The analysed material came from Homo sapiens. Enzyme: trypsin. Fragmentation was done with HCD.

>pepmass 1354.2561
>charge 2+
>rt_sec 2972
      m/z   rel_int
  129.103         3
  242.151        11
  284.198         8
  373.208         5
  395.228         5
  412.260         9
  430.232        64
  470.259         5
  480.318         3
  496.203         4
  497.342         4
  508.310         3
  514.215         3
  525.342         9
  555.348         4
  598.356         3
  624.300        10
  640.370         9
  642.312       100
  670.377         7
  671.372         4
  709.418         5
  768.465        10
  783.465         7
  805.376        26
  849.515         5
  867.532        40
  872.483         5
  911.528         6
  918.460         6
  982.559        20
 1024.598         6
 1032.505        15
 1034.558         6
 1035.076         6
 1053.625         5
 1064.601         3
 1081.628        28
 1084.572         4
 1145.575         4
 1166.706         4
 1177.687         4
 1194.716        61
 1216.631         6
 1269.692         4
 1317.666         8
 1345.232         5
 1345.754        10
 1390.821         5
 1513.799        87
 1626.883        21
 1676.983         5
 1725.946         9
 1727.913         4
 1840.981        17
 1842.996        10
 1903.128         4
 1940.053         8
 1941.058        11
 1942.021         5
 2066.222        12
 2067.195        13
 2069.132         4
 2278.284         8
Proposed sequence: GILQLDKVDVIPVTAINLYPDGPEK, probability 99%
Calculated mass: 2706.4844 Da
Precursor error: +4.9 ppm
Intensity explained: 84%
Bonds covered: 18 of 24
Protein's organism: Homo sapiens
Order taken from the database: G1-L3, P12-V13, P20-D21, P23-K25
Assigned peaks: y3 = 373.208, y4 = 430.232, y6 = 642.312, y7 = 805.376, y8 = 918.460, y9 = 1032.505, y10 = 1145.575, y11 = 1216.631, y12 = 1317.666, y14 = 1513.799, y15 = 1626.883, y16 = 1725.946, y17 = 1840.981, y18 = 1940.053, b3 = 284.198, b4 = 412.260, b5 = 525.342, b6 = 640.370, b7 = 768.465, b8 = 867.532, b9 = 982.559, b10 = 1081.628, b11 = 1194.716, b13 = 1390.821, b18 = 1903.128, b19 = 2066.222, b21 = 2278.284, y1-H2O = 129.103, y6-H2O = 624.300, b4-NH3 = 395.228, b5-NH3 = 508.310, b8-H2O = 849.515, b10-NH3 = 1064.601, b11-NH3 = 1177.687, b19-H2O 2+ = 1024.598, parent-NH3 2+ = 1345.754, int. LQ = 242.151, int. PDGPE = 496.203, y18 M+1 = 1941.058